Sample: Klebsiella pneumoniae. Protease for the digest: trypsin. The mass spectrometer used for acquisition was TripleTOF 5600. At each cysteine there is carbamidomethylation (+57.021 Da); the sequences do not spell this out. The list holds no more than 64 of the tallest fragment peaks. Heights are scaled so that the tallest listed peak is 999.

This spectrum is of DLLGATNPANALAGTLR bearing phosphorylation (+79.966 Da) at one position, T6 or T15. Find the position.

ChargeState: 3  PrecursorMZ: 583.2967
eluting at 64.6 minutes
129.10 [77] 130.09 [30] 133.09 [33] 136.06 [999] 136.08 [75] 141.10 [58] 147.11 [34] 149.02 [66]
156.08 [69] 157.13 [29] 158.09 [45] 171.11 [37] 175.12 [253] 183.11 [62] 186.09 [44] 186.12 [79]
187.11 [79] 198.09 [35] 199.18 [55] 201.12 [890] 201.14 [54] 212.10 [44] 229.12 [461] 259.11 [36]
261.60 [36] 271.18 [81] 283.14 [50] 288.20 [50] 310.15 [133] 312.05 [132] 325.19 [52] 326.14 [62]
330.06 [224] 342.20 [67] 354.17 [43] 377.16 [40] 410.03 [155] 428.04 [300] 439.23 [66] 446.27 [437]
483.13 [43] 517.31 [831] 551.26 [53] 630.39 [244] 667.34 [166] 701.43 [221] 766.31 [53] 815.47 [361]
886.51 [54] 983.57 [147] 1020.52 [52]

DLLGAT(+79.97)NPANALAGTLR, with T6 as the site. A modification at T6 accounts for y4 at 446.27, y5 at 517.31 and y8 at 815.47, whereas one at T15 does not.

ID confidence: 0.99
Fragment assignments: [(158.09, "y1-NH3"), (171.11, "int(LG)"), (175.12, "y1"), (186.09, "int(AN)"), (186.12, "y3-H2O²⁺"), (201.12, "a2"), (212.10, "int(NP)"), (229.12, "b2"), (271.18, "y2-NH3"), (283.14, "int(NPA)"), (288.20, "y2"), (342.20, "b3"), (354.17, "int(PANA)"), (446.27, "y4"), (517.31, "y5"), (630.39, "y6"), (667.34, "b7-H3PO4"), (701.43, "y7"), (815.47, "y8"), (886.51, "y9"), (983.57, "y10"), (1020.52, "b11-H3PO4")]